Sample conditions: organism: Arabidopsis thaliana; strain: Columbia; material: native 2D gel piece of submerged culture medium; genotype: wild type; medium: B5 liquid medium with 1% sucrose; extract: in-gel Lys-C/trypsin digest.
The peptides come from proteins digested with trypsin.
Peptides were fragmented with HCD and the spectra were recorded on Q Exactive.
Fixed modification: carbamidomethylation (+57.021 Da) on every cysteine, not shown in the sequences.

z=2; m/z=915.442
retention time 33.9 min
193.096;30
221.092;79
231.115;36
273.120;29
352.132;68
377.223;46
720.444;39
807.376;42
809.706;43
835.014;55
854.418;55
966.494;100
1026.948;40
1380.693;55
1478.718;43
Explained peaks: 377.22 y3 +MVK; 966.49 y8; 221.09 b2 +GY; 352.13 b3 +M; 193.10 a2; 231.12 internal MV
Best match: GYMVNDAIIFEAEMVK
Confidence: very likely, 90%
Other possibilities: -
Elemental formula: C82H128N18O25S2
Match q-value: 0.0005
Residues the ladder does not order: G1-Y2, V4-I8, I9-E13, M14-K16